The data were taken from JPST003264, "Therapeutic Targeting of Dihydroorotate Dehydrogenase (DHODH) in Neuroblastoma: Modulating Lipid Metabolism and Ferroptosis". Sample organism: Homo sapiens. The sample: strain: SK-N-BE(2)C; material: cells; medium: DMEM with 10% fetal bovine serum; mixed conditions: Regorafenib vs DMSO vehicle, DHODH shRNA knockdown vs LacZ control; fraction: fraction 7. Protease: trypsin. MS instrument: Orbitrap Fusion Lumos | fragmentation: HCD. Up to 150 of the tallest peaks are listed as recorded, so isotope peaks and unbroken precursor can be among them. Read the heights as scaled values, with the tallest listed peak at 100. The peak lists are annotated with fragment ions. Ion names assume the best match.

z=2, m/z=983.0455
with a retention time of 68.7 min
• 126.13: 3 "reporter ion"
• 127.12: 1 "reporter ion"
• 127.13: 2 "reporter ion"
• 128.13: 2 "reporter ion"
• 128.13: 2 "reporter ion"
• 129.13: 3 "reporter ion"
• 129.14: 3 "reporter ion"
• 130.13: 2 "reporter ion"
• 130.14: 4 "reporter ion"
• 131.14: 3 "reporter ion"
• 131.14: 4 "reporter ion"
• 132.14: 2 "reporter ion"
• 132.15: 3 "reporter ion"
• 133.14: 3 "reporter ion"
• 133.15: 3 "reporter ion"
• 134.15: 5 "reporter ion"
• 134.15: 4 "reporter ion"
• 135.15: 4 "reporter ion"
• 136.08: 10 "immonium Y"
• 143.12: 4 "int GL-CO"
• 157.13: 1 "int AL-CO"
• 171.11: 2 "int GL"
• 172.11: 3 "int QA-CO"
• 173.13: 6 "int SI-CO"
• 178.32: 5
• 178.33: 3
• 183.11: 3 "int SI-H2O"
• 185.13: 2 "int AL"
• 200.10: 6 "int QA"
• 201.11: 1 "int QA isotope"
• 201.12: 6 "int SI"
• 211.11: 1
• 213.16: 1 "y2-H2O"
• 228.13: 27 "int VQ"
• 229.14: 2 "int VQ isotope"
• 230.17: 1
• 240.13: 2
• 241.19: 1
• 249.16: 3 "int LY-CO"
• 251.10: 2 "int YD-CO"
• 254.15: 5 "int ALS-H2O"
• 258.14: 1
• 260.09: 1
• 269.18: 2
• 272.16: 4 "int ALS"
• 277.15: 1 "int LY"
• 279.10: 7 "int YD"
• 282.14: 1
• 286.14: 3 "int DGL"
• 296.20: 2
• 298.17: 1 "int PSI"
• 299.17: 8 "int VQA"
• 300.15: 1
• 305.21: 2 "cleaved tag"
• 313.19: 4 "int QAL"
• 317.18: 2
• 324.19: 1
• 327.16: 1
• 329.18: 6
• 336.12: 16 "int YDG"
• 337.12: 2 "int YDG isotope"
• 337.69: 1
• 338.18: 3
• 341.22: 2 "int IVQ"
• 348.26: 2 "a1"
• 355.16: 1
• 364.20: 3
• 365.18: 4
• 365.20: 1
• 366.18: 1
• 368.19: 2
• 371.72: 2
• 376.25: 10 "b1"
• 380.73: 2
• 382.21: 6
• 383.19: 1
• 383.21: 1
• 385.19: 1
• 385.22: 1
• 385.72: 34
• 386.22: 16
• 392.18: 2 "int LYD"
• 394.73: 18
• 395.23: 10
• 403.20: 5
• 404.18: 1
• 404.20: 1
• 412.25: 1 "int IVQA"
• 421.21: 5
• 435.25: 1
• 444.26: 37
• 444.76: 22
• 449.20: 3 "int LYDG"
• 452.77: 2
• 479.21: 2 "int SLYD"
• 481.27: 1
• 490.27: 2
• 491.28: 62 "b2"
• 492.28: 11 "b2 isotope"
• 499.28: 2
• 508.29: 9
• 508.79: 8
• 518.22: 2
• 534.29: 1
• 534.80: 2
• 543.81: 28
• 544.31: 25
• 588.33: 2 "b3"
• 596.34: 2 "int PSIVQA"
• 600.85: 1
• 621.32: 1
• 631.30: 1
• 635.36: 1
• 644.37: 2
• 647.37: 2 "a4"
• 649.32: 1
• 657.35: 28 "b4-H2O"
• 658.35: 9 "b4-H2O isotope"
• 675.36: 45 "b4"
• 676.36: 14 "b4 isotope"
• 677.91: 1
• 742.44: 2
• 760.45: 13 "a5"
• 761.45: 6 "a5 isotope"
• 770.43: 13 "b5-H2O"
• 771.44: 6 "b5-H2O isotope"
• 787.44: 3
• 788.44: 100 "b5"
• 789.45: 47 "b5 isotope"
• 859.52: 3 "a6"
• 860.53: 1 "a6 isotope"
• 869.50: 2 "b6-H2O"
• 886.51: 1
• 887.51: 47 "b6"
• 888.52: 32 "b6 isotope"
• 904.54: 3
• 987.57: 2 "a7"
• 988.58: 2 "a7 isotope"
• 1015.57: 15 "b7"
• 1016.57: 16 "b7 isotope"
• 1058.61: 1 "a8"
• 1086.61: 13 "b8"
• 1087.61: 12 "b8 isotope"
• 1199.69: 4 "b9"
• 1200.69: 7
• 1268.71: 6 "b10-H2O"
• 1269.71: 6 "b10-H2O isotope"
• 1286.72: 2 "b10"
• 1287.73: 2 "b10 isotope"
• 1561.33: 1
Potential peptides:
  (tmtpro)-ADPSIVQALSLYDGLV | secure
Chemical formula: C83[13C]7H146N18[15N]2O28
Intensity explained: 69%
Backbone bonds with an ion: 10 of 15
Source protein: Neuronal calcium sensor 1 (NCS1, P62166)
Protein positions: 175-190
Measured neutral mass: 1964.076 Da
Order not shown by the fragments: L11-V16